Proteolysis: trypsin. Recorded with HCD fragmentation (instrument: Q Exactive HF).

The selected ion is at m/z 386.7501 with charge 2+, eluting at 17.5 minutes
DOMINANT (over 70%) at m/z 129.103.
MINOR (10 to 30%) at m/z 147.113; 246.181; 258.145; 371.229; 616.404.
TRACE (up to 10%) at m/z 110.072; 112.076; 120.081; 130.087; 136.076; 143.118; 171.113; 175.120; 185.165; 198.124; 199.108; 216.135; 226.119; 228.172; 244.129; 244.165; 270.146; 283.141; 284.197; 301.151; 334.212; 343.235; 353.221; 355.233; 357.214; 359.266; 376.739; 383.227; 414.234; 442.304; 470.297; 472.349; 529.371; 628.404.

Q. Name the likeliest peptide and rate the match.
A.
* (+57.02)-VSGILVK, probability 90%

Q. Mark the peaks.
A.
m/z 129.103: a1
m/z 130.087: y1-NH3
m/z 143.118: internal GI-CO
m/z 147.113: y1
m/z 171.113: internal GI
m/z 216.135: a2
m/z 226.119: b2-H2O
m/z 228.172: y2-H2O
m/z 244.129: b2
m/z 246.181: y2
m/z 258.145: internal SGI
m/z 283.141: b3-H2O
m/z 284.197: internal GIL
m/z 301.151: b3
m/z 359.266: y3
m/z 371.229: internal SGIL
m/z 414.234: b4
m/z 472.349: y4
m/z 529.371: y5
m/z 616.404: y6